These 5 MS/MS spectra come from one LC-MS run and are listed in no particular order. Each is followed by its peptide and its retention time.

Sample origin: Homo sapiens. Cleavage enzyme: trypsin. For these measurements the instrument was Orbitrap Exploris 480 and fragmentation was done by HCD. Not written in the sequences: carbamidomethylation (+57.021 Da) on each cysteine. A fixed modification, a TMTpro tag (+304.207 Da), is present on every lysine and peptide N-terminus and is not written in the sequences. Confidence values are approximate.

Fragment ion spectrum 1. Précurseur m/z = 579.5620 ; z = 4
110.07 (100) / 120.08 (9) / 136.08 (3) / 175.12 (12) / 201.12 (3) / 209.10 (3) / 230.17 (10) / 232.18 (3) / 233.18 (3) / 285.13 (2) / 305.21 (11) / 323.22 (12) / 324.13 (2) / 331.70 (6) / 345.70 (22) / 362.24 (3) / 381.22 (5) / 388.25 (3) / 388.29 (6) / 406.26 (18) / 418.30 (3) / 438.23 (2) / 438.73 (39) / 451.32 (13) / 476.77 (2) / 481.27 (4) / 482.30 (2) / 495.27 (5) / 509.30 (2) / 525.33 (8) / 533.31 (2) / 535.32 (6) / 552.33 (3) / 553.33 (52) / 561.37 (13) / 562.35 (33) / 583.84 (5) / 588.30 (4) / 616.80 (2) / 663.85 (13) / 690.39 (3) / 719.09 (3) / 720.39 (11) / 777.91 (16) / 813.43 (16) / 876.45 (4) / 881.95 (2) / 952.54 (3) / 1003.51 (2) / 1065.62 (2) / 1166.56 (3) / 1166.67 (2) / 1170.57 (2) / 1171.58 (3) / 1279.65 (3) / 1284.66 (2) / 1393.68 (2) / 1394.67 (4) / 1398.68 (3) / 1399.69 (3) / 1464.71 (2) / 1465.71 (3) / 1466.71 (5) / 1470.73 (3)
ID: TFHADICTLSEKER
Confidence in the match: confident
Peaks accounted for: 110.07: Imm-H; 120.08: Imm-F; 175.12: y1; 201.12: internal-LS; 209.10: internal-HA; 285.13: internal-FH; 305.21: intact tag; 324.13: internal-HAD; 345.70: b3++; 381.22: b4++; 406.26: b1; 438.73: b5++; 476.77: y5++; 495.27: b6++; 525.33: a2; 533.31: y6++; 535.32: b2-H2O; 553.33: b2; 562.35: internal-EK; 583.84: y7++; 588.30: y12+++; 616.80: b8-H2O++; 663.85: y8++; 690.39: b3; 720.39: y9++; 777.91: y10++; 813.43: y11++; 876.45: b5; 881.95: y12++; 952.54: y5; 1065.62: y6; 1166.67: y7
Recorded at 59.6 min

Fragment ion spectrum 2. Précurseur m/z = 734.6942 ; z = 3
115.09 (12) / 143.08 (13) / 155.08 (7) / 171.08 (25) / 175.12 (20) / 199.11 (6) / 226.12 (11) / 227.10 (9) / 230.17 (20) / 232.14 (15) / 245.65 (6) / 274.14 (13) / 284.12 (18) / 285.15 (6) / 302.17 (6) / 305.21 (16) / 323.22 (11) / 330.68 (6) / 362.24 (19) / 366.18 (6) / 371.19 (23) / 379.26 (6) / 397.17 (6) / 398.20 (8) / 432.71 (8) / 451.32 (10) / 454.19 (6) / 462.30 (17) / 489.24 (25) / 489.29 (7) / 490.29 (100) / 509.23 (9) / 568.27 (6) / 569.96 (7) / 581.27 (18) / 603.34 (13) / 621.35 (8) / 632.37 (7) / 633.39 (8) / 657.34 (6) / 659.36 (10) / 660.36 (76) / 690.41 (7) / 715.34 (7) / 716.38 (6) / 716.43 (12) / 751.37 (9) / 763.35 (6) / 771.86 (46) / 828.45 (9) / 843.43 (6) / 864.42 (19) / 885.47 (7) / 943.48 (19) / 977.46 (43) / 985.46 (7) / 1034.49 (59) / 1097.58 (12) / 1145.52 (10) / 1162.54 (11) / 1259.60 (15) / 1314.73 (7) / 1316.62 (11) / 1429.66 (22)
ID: GQP(ox)GP(ox)P(ox)GPQGP(ox)P(ox)GIGYEGR
Confidence in the match: fairly confident
Peaks accounted for: 143.08: internal-P(ox)G-CO; 155.08: internal-GP; 171.08: internal-P(ox)G; 175.12: y1; 199.11: internal-P(ox)P(ox)-CO; 226.12: internal-PQ; 227.10: internal-P(ox)P(ox); 232.14: y2; 284.12: internal-P(ox)GP(ox); 305.21: intact tag; 362.24: b1; 397.17: internal-P(ox)GP(ox)P(ox); 432.71: y8++; 454.19: internal-P(ox)GP(ox)P(ox)G; 462.30: a2; 489.24: y9++; 490.29: b2; 509.23: y10-NH3++; 581.27: y5; 603.34: b3; 632.37: a4; 660.36: b4; 715.34: y14++; 751.37: y7; 763.35: y15-NH3++; 771.86: y15++; 864.42: y8; 943.48: b7; 977.46: y9; 1034.49: y10; 1145.52: y11-NH3; 1162.54: y11; 1259.60: y12; 1316.62: y13; 1429.66: y14
Recorded at 41.4 min

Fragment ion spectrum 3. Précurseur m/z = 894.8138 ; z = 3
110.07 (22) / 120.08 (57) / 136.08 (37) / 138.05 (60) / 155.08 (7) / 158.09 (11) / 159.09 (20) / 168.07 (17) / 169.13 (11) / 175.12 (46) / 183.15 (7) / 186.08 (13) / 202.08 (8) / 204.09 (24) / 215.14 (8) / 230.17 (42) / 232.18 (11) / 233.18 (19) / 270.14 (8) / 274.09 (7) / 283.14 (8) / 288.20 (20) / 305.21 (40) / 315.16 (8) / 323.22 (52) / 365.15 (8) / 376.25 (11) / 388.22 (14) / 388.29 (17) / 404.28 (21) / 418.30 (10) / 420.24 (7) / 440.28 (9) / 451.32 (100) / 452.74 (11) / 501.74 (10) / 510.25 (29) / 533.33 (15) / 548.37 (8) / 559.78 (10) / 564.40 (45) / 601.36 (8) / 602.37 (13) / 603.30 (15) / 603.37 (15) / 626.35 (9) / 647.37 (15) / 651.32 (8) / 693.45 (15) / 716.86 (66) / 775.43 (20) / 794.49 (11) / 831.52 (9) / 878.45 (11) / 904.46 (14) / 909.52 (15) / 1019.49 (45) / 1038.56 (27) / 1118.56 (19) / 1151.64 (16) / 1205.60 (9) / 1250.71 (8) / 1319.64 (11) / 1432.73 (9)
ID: VENQEN(deam)VSNLVIEDTELK
Confidence in the match: confident
Peaks accounted for: 305.21: intact tag; 315.16: internal-SNL; 404.28: b1; 451.32: y1; 533.33: b2; 564.40: y2; 647.37: b3; 693.45: y3; 775.43: b4; 794.49: y4; 904.46: b5; 909.52: y5; 1019.49: b6; 1038.56: y6; 1118.56: b7; 1151.64: y7; 1205.60: b8; 1250.71: y8; 1319.64: b9; 1432.73: b10
Recorded at 92.8 min

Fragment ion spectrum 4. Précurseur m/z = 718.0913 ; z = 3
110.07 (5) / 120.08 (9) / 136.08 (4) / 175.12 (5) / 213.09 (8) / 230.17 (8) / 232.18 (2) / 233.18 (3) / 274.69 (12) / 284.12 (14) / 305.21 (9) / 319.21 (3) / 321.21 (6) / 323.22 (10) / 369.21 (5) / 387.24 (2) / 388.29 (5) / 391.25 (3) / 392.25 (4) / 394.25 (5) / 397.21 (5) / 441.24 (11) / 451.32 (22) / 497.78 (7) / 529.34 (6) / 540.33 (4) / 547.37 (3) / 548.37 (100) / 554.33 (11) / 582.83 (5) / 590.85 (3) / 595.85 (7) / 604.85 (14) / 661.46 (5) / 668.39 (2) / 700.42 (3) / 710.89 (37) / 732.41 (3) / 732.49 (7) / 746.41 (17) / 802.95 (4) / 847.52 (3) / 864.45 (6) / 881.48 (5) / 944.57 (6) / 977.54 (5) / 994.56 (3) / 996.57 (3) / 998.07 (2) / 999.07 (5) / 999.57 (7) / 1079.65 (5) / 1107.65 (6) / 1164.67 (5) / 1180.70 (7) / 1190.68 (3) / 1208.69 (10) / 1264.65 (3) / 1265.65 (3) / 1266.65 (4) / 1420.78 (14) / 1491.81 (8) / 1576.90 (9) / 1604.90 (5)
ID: QRYEILTPN(deam)AIPK
Confidence in the match: confident
Peaks accounted for: 136.08: Imm-Y; 213.09: internal-PN(deam); 274.69: y2++; 284.12: internal-PN(deam)A; 305.21: intact tag; 397.21: internal-PN(deam)AI; 441.24: b4++; 451.32: y1; 497.78: b5++; 548.37: y2; 554.33: b6++; 595.85: b7-H2O++; 604.85: b7++; 661.46: y3; 710.89: b9++; 732.49: y4; 746.41: b10++; 802.95: b11++; 847.52: y5; 864.45: b4-NH3; 881.48: b4; 944.57: y6; 977.54: b5-NH3; 994.56: b5; 1079.65: a6; 1107.65: b6; 1180.70: a7; 1190.68: b7-H2O; 1208.69: b7; 1420.78: b9; 1491.81: b10; 1576.90: a11; 1604.90: b11
Recorded at 75.2 min

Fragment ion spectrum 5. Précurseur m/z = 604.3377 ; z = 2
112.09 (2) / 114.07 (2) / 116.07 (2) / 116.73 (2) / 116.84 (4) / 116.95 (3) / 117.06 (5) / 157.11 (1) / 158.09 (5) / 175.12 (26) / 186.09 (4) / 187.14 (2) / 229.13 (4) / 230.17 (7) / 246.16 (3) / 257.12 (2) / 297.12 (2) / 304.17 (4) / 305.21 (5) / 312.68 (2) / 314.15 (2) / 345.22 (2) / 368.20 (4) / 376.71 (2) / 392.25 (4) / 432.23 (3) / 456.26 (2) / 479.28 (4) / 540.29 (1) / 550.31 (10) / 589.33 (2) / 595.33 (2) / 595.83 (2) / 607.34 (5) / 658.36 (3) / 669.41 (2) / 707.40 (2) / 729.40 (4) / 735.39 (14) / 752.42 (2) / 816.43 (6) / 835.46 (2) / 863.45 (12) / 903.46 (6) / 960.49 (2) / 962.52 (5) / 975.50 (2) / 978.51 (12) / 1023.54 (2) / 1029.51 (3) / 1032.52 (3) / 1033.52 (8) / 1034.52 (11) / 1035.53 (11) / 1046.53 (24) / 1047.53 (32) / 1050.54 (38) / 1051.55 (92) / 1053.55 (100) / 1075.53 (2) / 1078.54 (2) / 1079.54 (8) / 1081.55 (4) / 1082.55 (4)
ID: SSAGQQVAR
Confidence in the match: confident
Peaks accounted for: 112.09: Imm-R-NH3; 157.11: y1-H2O; 158.09: y1-NH3; 175.12: y1; 229.13: y2-NH3; 246.16: y2; 257.12: internal-AGQ; 305.21: intact tag; 314.15: internal-GQQ; 345.22: y3; 392.25: b1; 456.26: y4-NH3; 479.28: b2; 550.31: b3; 589.33: b4-H2O; 595.33: parent-H2O++; 595.83: parent-NH3++; 607.34: b4; 658.36: y6; 707.40: a5; 729.40: y7; 735.39: b5; 816.43: y8; 835.46: a6; 863.45: b6; 962.52: b7
Recorded at 20.8 min